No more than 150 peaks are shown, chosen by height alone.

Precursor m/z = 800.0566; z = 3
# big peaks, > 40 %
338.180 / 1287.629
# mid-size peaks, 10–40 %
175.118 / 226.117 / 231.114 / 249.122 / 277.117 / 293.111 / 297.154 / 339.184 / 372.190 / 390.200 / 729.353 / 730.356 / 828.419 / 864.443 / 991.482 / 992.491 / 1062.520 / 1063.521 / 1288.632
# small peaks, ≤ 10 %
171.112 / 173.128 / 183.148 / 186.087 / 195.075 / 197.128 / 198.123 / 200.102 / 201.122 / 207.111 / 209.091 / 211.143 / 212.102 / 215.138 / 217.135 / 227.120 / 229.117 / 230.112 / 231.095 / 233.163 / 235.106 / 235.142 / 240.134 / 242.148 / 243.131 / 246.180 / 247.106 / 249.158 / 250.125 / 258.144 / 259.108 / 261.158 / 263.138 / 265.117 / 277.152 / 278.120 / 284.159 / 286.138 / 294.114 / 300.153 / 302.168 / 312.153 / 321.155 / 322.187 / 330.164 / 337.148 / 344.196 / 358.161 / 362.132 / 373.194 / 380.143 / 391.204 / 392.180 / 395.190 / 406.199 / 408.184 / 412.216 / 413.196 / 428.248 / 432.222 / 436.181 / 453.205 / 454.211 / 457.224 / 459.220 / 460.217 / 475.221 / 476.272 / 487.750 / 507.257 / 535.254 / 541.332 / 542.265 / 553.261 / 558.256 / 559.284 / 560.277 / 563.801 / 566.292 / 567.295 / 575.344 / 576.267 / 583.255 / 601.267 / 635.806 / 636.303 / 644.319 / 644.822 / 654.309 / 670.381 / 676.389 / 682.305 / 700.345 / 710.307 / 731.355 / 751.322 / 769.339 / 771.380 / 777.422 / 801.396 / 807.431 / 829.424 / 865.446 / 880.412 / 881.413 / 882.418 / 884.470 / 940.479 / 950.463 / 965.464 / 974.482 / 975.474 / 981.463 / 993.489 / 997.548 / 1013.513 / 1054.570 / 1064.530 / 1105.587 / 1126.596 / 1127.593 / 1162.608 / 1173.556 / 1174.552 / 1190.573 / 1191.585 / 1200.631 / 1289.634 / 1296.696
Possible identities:
#1 EFIYESLTQPQAYVYLDYR (99%)
PTMs: none; Molecular formula: C113H160N24O34; Theoretical neutral mass: 2397.1529 Da; Precursor error: -2.0 ppm; Intensity explained: 74%; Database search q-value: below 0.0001; Species: Nitrospira moscoviensis; Observed mass: 2397.148 Da
Fragment matches: 173.13 -> internal SL-CO, 175.12 -> y1+, 197.13 -> internal LT-H2O, 198.12 -> internal QP-CO, 200.10 -> internal QA, 201.12 -> internal SL, 207.11 -> internal AY-CO, 212.10 -> internal TQ-H2O, 215.14 -> internal LT, 226.12 -> internal QP, 227.12 -> internal QP 13C, 229.12 -> internal LD, 230.11 -> internal TQ, 233.16 -> internal FI-CO, 235.11 -> internal AY, 235.14 -> internal YV-CO, 249.12 -> a2+, 249.16 -> internal IY-CO, 250.13 -> a2+ 13C, 259.11 -> b2-H2O+, 261.16 -> internal FI, 263.14 -> internal YV, 265.12 -> internal YE-CO, 277.12 -> b2+, 277.15 -> internal IY, 278.12 -> b2+ 13C, 284.16 -> internal SLT-H2O, 293.11 -> internal YE, 294.11 -> internal YE 13C, 297.15 -> internal PQA, 302.17 -> internal SLT, 312.15 -> internal ESL-H2O, 321.16 -> y2-NH3+, 330.16 -> internal ESL, 338.18 -> y2+, 339.18 -> y2+ 13C, 362.13 -> internal YES-H2O, 372.19 -> b3-H2O+, 373.19 -> b3-H2O+ 13C, 380.14 -> internal YES, 390.20 -> b3+, 391.20 -> b3+ 13C, 392.18 -> internal YLD, 406.20 -> y6-NH3++, 436.18 -> y3-NH3+, 453.21 -> y3+, 454.21 -> y3+ 13C, 460.22 -> internal PQAY, 535.25 -> b4-H2O+, 553.26 -> b4+, 559.28 -> internal PQAYV, 566.29 -> y4+, 567.30 -> y4+ 13C, 635.81 -> y10-NH3++, 636.30 -> y10-NH3++ 13C, 644.32 -> y10++, 644.82 -> y10++ 13C, 654.31 -> a5+, 682.31 -> b5+, 729.35 -> y5+, 730.36 -> y5+ 13C, 731.36 -> y5+ 13C2, 751.32 -> b6-H2O+, 769.34 -> b6+, 828.42 -> y6+, 829.42 -> y6+ 13C, 965.46 -> b8-H2O+, 991.48 -> y7+, 992.49 -> y7+ 13C, 993.49 -> y7+ 13C2, 1062.52 -> y8+, 1063.52 -> y8+ 13C, 1064.53 -> y8+ 13C2, 1173.56 -> y9-NH3+, 1174.55 -> y9-NH3+ 13C, 1190.57 -> y9+, 1191.59 -> y9+ 13C, 1287.63 -> y10+, 1288.63 -> y10+ 13C, 1289.63 -> y10+ 13C2

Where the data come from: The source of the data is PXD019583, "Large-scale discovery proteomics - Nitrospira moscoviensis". Material from Nitrospira moscoviensis was analysed. Sample details: run type: fraction series; strain: M-1; genome: NZ_CP011801.1; material: cells; medium: NOB mineral salts medium with nitrite; setting: membrane bioreactor, steady state; extract: soluble protein fraction, high pH reversed-phase fractionated; fraction: high pH fraction 6. Proteins were proteolysed with trypsin. Spectra from Q Exactive.